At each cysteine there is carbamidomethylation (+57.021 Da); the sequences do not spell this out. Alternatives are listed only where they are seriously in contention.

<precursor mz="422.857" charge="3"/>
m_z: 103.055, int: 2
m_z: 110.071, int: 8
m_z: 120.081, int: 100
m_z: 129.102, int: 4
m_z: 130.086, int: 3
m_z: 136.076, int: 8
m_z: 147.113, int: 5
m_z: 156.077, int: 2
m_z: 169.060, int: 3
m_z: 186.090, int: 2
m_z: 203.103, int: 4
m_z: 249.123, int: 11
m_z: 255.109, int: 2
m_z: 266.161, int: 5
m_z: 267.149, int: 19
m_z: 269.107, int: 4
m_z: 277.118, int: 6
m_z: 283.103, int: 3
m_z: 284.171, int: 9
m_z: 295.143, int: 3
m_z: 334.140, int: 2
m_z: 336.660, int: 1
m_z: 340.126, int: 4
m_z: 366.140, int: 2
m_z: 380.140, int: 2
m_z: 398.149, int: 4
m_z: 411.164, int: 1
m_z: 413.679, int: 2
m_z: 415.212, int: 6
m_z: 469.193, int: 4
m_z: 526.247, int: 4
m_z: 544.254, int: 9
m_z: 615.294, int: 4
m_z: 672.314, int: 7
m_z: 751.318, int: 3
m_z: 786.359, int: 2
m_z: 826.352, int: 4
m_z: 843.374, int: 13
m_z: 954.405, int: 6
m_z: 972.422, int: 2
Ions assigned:
- y1 +K, 147.113
- y2 +H, 284.171
- y3 +M, 415.212
- y4 +E, 544.254
- y5 +A, 615.294
- y6 +G, 672.314
- y6^2, 336.660
- y7 +N, 786.359
- y8 +G, 843.374
- y9 +E, 972.422
- b2 +FF, 295.143
- y1-H2O, 129.102
- y1-NH3, 130.086
- y2-H2O, 266.161
- y4-H2O, 526.247
- y8-NH3, 826.352
- y8-NH3^2, 413.679
- y9-H2O, 954.405
- a2, 267.149
- int(FE-CO), 249.123
- int(MH), 269.107
- int(FE), 277.118
- int(FEG), 334.140
- int(EMH-H2O), 380.140
- int(EMH), 398.149
- imm(H), 110.071
- imm(F), 120.081
Putative peptide: FFEGNGAEMHK
Match probability: 99%
Molecular formula: C56H79N15O17S | Monoisotopic mass: 1265.5499 Da | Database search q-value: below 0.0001 | Protein match: hydroxyacylglutathione hydrolase (SMACR_02597, A0A8S9A722) | Organism: Sordaria macrospora | Observed mass: 1265.549 Da

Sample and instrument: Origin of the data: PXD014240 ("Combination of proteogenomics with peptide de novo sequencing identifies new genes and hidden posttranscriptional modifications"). Sample source (organism): Sordaria macrospora. Digestion enzyme: trypsin.